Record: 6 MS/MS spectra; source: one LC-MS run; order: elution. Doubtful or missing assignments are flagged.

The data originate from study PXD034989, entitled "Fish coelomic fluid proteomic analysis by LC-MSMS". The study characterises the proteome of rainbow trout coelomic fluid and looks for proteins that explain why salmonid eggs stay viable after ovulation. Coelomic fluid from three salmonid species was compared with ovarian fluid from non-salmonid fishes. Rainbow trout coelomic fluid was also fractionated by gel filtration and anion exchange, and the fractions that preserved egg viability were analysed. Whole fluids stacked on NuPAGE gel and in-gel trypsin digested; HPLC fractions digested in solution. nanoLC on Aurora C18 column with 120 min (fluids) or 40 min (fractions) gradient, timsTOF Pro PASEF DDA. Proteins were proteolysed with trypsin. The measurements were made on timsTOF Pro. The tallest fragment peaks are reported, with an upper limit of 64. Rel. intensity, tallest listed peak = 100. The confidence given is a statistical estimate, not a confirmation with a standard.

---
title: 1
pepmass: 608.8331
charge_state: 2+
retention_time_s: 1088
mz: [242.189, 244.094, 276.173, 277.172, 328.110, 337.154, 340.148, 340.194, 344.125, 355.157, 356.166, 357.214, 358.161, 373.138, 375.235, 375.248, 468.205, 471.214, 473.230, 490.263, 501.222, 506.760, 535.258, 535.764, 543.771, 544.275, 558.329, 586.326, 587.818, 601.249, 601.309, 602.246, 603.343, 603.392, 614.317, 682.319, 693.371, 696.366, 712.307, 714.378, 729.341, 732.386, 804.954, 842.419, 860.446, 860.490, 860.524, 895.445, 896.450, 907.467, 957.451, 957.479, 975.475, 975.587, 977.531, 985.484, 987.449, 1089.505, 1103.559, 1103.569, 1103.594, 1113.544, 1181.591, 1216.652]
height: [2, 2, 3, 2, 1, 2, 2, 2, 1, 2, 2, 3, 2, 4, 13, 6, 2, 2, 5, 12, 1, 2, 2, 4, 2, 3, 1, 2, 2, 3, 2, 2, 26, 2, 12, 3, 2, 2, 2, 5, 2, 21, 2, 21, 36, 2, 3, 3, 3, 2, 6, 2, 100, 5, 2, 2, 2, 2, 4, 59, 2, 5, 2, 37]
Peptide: IKDQEIDVTR (prob. 99%)
Theoretical neutral mass: 1215.6459 Da; Precursor mass error: +4.7 ppm; Intensity explained: 78%; Bonds covered: 7 of 9; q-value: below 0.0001; Precursor neutral mass: 1215.652 Da
Ion assignments:
mz,ion
242.189,b2
244.094,int(DQ)
340.148,int(EID-H2O)
357.214,b3
358.161,int(EID)
373.138,int(DQE)
375.235,y3
473.230,y4-NH3
490.263,y4
543.771,y9-NH3++
586.326,y5-NH3
603.343,y5
614.317,b5
714.378,y6-H2O
732.386,y6
842.419,b7
860.446,y7
975.475,y8
1103.569,y9
1216.652,precursor

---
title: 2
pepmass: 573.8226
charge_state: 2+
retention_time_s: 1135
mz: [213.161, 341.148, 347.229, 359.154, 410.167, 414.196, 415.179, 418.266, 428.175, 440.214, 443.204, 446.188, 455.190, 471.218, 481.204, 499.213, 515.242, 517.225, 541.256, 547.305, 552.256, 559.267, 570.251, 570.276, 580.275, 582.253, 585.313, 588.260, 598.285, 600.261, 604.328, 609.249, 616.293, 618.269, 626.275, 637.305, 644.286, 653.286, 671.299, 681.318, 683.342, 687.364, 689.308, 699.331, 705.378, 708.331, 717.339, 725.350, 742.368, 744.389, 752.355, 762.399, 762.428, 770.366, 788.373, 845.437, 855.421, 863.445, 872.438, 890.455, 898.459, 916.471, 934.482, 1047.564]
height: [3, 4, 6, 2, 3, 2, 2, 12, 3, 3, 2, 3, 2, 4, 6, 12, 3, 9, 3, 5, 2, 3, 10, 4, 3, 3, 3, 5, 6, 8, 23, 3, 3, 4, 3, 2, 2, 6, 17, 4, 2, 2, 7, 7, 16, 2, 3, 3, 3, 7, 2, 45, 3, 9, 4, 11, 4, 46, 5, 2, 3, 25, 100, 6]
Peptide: VIATGTGEATVK (prob. 99%)
Theoretical neutral mass: 1145.6292 Da; Precursor mass error: +1.3 ppm; Intensity explained: 60%; Bonds covered: 9 of 11; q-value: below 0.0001; Precursor neutral mass: 1145.631 Da
Ion assignments:
mz,ion
213.161,b2
347.229,y3
359.154,int(TGEA)
418.266,y4
547.305,y5
604.328,y6
687.364,y7-H2O
705.378,y7
744.389,y8-H2O
762.399,y8
845.437,y9-H2O
863.445,y9
916.471,y10-H2O
934.482,y10
1047.564,y11

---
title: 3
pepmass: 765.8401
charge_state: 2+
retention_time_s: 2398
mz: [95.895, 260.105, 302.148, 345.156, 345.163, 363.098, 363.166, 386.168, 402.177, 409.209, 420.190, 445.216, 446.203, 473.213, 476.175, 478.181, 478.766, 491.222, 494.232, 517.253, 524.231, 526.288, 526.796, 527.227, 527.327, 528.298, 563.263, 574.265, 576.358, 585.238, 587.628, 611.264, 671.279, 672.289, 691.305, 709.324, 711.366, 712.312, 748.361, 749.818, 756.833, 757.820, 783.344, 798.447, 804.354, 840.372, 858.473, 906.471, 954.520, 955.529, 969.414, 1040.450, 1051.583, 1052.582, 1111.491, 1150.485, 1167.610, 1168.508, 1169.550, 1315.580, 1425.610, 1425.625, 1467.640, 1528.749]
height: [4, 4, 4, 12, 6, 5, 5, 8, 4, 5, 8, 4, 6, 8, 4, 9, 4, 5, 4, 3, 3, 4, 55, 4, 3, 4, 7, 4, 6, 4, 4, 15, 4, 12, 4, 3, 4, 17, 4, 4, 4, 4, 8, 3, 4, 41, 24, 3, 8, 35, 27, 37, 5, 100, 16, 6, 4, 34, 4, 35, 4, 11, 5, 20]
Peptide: NTFGAAEGATSDDFK (prob. 99%)
Theoretical neutral mass: 1529.6634 Da; Precursor mass error: +1.5 ppm; Intensity explained: 41%; Bonds covered: 11 of 14; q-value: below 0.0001; Precursor neutral mass: 1529.666 Da
Ion assignments:
mz,ion
345.156,b3-H2O
363.166,b3
402.177,b4-H2O
409.209,y3
420.190,b4
473.213,b5-H2O
491.222,b5
524.231,y4
611.264,y5
691.305,b7
712.312,y6
756.833,precursor-H2O++
783.344,y7
840.372,y8
969.414,y9
1040.450,y10
1111.491,y11
1150.485,y12-H2O
1168.508,y12
1315.580,y13

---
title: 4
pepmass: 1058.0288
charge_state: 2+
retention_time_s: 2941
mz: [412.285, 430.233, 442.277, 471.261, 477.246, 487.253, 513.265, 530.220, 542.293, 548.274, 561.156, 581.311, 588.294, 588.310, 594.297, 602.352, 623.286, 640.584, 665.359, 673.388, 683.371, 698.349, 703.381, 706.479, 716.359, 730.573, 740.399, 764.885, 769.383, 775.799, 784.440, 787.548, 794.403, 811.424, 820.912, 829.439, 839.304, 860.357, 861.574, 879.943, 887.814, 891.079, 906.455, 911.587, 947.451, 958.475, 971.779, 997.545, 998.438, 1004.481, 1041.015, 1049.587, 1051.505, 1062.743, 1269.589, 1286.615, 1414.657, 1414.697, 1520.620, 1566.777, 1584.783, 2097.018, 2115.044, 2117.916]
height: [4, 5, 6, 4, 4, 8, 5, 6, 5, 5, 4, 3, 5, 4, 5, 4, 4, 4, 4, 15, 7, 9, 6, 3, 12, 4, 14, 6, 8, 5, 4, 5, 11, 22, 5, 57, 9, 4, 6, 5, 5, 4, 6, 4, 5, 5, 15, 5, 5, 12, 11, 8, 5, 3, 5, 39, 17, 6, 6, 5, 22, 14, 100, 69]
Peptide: LSSAATGLGAPANGPADAGPYTR (prob. 90%)
Theoretical neutral mass: 2114.0392 Da; Precursor mass error: +1.8 ppm; Intensity explained: 48%; Bonds covered: 8 of 22; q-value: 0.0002; Precursor neutral mass: 2114.043 Da
Ion assignments:
mz,ion
430.233,b5
513.265,b6-H2O
588.294,b7
683.371,b8-H2O
740.399,b9-H2O
811.424,b10-H2O
829.439,b10
947.451,y9
997.545,b12
1004.481,y10
1269.589,y13-NH3
1286.615,y13
1414.657,y15
1566.777,y17-H2O
1584.783,y17
2115.044,precursor

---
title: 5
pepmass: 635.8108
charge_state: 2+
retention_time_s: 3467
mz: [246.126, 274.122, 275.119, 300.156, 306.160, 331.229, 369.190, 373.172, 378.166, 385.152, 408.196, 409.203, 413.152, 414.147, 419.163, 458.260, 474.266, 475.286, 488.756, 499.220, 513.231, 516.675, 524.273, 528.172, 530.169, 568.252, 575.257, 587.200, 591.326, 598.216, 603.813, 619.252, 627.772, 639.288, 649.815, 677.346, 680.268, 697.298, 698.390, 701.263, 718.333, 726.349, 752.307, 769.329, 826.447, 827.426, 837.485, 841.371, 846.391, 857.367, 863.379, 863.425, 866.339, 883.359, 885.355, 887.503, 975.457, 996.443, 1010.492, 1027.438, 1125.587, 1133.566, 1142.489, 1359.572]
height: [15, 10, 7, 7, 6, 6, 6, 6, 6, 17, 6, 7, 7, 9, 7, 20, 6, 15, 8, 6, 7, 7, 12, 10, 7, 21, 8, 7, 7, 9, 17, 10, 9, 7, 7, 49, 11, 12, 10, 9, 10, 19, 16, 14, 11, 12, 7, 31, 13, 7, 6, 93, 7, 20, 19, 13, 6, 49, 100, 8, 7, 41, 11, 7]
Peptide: M[Oxidation]IFWSDQSLK (prob. 90%)
Theoretical neutral mass: 1269.6064 Da; Precursor mass error: +0.5 ppm; Intensity explained: 33%; Bonds covered: 4 of 9; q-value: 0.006; Precursor neutral mass: 1269.607 Da
Ion assignments:
mz,ion
408.196,b3
458.260,y4-NH3
475.286,y4
603.813,precursor-CH4SO++
677.346,y6
846.391,y7-NH3
863.425,y7
1010.492,y8
Another precursor seems to contribute: QDWDAMETFK (2+, m/z 635.77): y4 524.273, y6 726.349, y7 841.371, y9 1142.489

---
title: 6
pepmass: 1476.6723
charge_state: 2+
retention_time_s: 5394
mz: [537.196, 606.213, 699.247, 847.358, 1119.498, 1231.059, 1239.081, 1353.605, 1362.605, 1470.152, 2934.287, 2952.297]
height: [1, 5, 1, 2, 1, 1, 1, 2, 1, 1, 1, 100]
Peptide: SPEC[Carbamidomethyl]LDYSSHLENFALELQLESC[Carbamidomethyl]PN (prob. 60%) or none of these (prob. 40%)
Precursor neutral mass: 2951.330 Da
Ion assignments:
mz,ion
606.213,y5
847.358,y7
1231.059,y21-H2O++
1353.605,b23-NH3++
2952.297,precursor